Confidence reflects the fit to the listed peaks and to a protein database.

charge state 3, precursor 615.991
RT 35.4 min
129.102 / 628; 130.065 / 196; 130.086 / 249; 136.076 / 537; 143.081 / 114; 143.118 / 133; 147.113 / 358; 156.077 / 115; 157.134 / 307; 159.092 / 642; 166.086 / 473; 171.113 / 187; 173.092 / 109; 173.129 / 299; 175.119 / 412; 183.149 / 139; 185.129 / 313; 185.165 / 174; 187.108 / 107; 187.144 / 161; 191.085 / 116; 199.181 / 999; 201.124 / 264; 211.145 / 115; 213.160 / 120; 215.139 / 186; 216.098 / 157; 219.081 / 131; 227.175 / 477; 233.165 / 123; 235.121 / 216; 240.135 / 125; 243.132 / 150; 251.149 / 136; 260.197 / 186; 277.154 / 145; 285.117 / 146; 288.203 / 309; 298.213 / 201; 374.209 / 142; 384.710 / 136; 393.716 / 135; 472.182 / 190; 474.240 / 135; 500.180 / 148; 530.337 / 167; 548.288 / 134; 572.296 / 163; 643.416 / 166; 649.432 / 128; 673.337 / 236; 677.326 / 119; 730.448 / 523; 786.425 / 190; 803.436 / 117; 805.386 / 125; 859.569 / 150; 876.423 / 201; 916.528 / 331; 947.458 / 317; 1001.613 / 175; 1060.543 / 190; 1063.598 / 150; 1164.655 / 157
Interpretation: M(+15.99)VGGIAQIIAAQEEMLR [firm]
Formula: C78H136N22O25S2 | Cleavages seen: 10 of 16 | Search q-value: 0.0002 | Source protein: Talin-1 (TLN1, Q9Y490) | Protein positions: 2494-2510 | Protein's organism: Homo sapiens | Measured neutral mass: 1844.951 Da
Peak labels: y1 (175.119), y2 (288.203), y4 (548.288), y5 (677.326), y6 (805.386), y7 (876.423), y8 (947.458), y9 (1060.543), b5 (474.240), b7 (673.337), b8 (786.425), b3-CH4SO (240.135)

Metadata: Organism of origin: Homo sapiens. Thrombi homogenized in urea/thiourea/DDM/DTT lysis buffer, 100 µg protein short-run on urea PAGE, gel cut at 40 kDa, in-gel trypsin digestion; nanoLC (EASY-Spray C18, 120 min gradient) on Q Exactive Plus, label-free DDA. Conditions of this sample: material: cerebral thrombus; clinical group: acute ischemic stroke with large vessel occlusion; treatment: mechanical thrombectomy; extract: gel portion 130-40 kDa, in-gel tryptic digest. Digestion protease: trypsin. Fragmentation mode: HCD.